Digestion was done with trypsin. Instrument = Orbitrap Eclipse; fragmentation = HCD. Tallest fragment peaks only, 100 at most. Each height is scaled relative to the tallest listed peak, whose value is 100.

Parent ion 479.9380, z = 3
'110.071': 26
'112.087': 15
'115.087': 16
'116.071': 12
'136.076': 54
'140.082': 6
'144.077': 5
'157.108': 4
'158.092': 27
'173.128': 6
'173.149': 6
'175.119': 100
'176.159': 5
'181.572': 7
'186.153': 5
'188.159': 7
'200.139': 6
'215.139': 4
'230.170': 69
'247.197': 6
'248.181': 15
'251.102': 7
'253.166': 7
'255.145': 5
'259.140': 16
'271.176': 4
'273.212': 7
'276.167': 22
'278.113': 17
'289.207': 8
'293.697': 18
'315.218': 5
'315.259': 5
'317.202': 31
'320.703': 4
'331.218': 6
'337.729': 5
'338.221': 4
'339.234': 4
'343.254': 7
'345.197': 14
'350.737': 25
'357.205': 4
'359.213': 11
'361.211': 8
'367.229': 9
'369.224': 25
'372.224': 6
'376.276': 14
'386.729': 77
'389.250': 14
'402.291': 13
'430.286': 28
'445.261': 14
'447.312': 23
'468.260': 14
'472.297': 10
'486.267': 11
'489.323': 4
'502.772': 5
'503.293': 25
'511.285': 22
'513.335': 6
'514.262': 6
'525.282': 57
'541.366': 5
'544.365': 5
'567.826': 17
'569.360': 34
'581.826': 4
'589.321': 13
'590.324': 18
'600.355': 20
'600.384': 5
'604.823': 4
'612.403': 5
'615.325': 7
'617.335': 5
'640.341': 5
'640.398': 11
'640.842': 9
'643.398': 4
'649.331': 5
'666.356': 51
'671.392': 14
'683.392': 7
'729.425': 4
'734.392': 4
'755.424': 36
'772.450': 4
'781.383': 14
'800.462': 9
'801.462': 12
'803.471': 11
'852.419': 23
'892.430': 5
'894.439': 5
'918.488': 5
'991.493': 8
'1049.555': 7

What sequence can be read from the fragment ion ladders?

The neutral mass of the precursor (m/z 479.9380, 3+) is 1436.792 Da.

The y-ion series, read from the C-terminus, with a start of 19.018 (water plus a proton):
y1 175.119: +156.101 = R
y2 276.167: +101.048 = T
y3 389.250: +113.083 = L/I
y4 503.293: +114.043 = N
y5 666.356: +163.063 = Y
y6 781.383: +115.027 = D
y7 852.419: +71.036 = A
From the last y ion up to MH+: 585.38 = a gap of unknown composition

The b series goes from the N-terminus, and its starting value is a proton (1.007):
b1 317.202: +316.195 = S with the terminal +229.16
b2 430.286: +113.084 = L/I
b(n) 772.450: +342.164 = a gap consistent with R + W
b(n) 1049.555: +277.105 = a gap consistent with N + Y
MH+ less water exceeds the last b ion by 370.23, corresponding to a gap of unknown composition

Given the precursor mass, the b ion at 430.286 and the y ion at 852.419 break bonds that are 156.10 apart: R

The matching peptide is [TMT6plex]-SLRADYNLTR; 1436.794 Da is its calculated mass. The ladders do not distinguish L from I.

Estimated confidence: 99%
Peak identities:
112.09 → imm. R-NH3
136.08 → imm. Y
157.11 → y_1-H2O
158.09 → y_1-NH3
175.12 → y_1
215.14 → int(LT)
230.17 → whole tag
259.14 → y_2-NH3
276.17 → y_2
278.11 → int(YN)
289.21 → a_1
293.70 → b_3 2+
317.20 → b_1
320.70 → b_4-NH3 2+
372.22 → y_3-NH3
386.73 → b_5 2+
389.25 → y_3
402.29 → a_2
430.29 → b_2
468.26 → b_6 2+
486.27 → y_4-NH3
503.29 → y_4
525.28 → b_7 2+
569.36 → b_3-NH3
581.83 → b_8 2+
640.40 → b_4-NH3
649.33 → y_5-NH3
666.36 → y_5
755.42 → b_5-NH3
772.45 → b_5
781.38 → y_6
852.42 → y_7
918.49 → b_6-NH3
991.49 → y_8-NH3
1049.56 → b_7